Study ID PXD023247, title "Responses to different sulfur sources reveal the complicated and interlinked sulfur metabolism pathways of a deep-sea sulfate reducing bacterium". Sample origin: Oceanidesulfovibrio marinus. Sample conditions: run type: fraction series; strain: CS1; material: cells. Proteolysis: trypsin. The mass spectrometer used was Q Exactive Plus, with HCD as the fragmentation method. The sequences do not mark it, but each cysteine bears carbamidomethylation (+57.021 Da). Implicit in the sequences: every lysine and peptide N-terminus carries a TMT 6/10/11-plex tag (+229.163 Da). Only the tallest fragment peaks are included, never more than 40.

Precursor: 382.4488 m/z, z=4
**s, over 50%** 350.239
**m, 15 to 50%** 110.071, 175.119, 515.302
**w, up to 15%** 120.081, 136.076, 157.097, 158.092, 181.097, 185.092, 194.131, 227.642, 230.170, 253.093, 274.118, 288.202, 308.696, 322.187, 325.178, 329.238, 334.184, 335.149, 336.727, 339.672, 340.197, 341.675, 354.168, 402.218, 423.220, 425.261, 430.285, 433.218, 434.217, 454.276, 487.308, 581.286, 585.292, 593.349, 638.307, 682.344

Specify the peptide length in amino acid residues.
Number of residues: 10.

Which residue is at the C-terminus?
Arginine (R)

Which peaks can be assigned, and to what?
y1 175.119 | y2 288.202 | y3 425.261 | y4 585.292 | y5 682.344 | y5(2+) 341.675 | b1 329.238 | b2 430.285 | b3 593.349 | b5(2+) 423.220 | y1-17 158.092 | H immonium 110.071 | Y immonium 136.076 | intact tag 230.170

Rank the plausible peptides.
VTYHDPCHLR
Match confidence: 0.99

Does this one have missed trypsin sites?
It has none.

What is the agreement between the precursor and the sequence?
The calculated m/z equals 382.4488; accordingly, the error equals -0.1 ppm.

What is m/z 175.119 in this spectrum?
m/z 175.119 = y1; the last residue (R), charge 1+.